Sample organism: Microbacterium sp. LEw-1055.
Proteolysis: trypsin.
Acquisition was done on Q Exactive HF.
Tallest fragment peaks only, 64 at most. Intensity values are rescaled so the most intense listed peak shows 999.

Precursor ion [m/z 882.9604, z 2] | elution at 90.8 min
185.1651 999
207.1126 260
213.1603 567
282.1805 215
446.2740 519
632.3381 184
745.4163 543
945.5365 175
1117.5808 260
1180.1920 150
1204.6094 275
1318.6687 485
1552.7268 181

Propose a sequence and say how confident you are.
{"VISFNSGDTVIADAIRS": "99%"}

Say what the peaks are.
ion	m/z
y4	446.2740
y6	632.3381
y7	745.4163
y9	945.5365
y11	1117.5808
y13	1318.6687
b2	213.1603
b12	1204.6094
b3-H2O	282.1805
a2	185.1651